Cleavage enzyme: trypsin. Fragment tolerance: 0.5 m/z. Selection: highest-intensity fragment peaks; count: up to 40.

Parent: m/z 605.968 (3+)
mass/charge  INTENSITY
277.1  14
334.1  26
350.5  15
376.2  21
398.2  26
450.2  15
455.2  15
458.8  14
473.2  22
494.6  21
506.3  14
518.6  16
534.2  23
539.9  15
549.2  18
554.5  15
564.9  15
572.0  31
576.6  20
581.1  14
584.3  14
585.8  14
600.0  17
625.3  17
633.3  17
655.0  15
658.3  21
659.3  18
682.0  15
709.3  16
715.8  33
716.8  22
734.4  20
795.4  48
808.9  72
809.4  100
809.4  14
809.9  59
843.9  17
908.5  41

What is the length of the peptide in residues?
A total of 16 residues.

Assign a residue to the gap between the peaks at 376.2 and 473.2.
Subtraction gives 97.0, which matches the residue mass of proline (P) (97.1).

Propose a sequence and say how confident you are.
AQWM[Oxidation]VYLIHNAPGGSR
ID confidence: 0.99

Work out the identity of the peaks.
y4+ 376.2, y8++ or b6++ 398.2, y5-H2O+ or y9++ 455.2, y5+ 473.2, y14+++ 539.9, prec-H2O+++ 600.0, y7+ 658.3, y13++ 715.8, y8+ or b6+ 795.4, y14++ 809.4, y9+ or b7+ 908.5

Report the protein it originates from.
Wax ester synthase/diacylglycerol acyltransferase (WSD2, A0A1E1GJD2), residues 163 to 178.

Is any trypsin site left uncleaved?
Zero missed sites.